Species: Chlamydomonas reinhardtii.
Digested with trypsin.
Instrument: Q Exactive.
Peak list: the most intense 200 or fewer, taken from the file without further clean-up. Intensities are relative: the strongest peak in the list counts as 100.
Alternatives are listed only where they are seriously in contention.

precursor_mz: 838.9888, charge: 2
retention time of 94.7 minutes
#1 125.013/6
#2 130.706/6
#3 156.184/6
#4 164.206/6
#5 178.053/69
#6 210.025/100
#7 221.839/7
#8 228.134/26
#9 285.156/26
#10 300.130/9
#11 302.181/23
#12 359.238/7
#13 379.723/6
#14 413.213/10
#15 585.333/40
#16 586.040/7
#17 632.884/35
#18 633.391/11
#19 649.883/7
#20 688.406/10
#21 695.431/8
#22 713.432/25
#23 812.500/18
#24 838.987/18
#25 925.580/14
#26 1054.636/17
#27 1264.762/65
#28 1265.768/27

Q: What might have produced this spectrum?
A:
#1 LNGQPLELVKPEALR (confidence 0.99)

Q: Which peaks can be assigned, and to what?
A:
mz,ion
228.134,b(2)
285.156,b(3)
300.130,int(NGQ)
359.238,y(3)
413.213,b(4)
585.333,y(5)
632.884,y(11)^2
633.391,y(11)^2 13C
688.406,y(12)-17^2
713.432,y(6)
812.500,y(7)
838.987,prec^2
925.580,y(8)
1054.636,y(9)
1264.762,y(11)
1265.768,y(11) 13C

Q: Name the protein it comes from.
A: Small ribosomal subunit protein uS9c (CHLRE_13g573351v5, A8HSU7), residues 30 to 44.

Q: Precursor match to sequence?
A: The error is +0.6 ppm, given a calculated m/z of 838.9883.